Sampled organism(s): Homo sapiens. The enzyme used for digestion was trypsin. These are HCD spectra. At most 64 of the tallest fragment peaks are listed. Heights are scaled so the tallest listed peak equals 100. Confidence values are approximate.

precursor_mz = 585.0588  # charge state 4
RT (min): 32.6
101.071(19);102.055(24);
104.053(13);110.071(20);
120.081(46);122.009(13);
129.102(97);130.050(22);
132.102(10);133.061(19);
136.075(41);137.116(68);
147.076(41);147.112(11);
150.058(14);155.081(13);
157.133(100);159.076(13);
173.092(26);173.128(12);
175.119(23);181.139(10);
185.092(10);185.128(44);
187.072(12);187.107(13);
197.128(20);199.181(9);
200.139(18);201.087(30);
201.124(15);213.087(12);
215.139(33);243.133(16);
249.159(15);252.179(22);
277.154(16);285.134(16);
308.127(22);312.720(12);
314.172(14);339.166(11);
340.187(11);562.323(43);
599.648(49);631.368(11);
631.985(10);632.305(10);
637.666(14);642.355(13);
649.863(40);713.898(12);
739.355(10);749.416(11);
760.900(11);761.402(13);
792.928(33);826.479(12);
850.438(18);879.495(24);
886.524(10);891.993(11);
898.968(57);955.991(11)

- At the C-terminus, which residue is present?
  Residue: arginine (R).

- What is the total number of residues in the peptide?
  It has 20 residues.

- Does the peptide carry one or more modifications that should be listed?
  Modifications to report: none.

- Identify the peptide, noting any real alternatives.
  AIEINPDSAQPYKWRGKAHR (near certain)

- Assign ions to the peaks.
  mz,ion
175.119,y1
649.863,y10²⁺
713.898,y11²⁺
749.416,y12²⁺
792.928,y13²⁺
850.438,y14²⁺
898.968,y15²⁺
599.648,y15³⁺
955.991,y16²⁺
637.666,y16³⁺
185.128,b2
314.172,b3
157.133,a2
101.071,Imm-Q
102.055,Imm-E
110.071,Imm-H
136.075,Imm-Y

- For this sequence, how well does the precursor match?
  Computed m/z 585.0607, giving -3.3 ppm error.